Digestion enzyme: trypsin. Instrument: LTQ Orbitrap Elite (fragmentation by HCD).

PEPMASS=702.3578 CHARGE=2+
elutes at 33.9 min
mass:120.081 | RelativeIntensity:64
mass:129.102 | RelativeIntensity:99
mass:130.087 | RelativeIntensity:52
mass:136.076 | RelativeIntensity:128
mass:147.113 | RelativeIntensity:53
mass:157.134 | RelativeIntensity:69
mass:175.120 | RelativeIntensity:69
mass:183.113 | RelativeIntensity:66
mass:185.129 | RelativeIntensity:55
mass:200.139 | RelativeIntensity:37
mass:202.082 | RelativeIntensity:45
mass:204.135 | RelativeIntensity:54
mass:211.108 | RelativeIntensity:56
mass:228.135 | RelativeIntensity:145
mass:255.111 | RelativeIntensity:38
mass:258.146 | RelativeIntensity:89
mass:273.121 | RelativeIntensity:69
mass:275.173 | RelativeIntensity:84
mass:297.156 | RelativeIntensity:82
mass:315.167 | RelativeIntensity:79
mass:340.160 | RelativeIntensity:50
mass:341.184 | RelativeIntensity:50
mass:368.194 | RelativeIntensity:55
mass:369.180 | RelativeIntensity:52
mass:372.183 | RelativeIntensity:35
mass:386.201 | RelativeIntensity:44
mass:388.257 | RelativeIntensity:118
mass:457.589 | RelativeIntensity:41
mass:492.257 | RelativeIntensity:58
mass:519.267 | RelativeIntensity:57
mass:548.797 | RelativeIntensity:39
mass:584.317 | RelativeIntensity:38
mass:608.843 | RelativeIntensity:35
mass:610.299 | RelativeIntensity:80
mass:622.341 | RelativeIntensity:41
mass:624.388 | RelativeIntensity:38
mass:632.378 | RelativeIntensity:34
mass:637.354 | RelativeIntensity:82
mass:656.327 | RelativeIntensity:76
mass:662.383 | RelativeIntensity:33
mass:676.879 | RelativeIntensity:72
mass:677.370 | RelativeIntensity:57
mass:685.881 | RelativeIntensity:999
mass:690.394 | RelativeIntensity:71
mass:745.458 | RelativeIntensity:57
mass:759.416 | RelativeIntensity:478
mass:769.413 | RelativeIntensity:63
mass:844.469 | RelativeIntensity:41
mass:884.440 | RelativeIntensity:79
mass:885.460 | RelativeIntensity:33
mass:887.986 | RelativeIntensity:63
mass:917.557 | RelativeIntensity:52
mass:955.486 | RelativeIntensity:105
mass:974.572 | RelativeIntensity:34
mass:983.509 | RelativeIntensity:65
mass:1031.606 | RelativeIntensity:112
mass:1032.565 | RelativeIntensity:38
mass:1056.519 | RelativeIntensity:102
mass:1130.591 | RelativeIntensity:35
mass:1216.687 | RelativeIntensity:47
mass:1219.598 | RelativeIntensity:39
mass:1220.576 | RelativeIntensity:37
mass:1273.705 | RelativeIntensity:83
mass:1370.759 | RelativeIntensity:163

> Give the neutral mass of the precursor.
With 1.00728 as the proton mass, (m/z − 1.00728) × 2 = 1402.701 Da.

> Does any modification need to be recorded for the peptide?
None to report.

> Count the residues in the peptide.
It has 12 residues.

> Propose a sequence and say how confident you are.
ALYTADLHGWTR
ID confidence: 99%

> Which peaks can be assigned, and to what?
mz,ion
136.08,imm(Y)
157.13,a2+
175.12,y1+
185.13,b2+
519.27,y4+
610.30,y10++
656.33,y5+
769.41,y6+
884.44,y7+
885.46,b8+
955.49,y8+
1056.52,y9+
1219.60,y10+

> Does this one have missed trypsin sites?
The peptide contains none.

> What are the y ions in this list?
y1, y4, y5, y6, y7, y8, y9 and y10.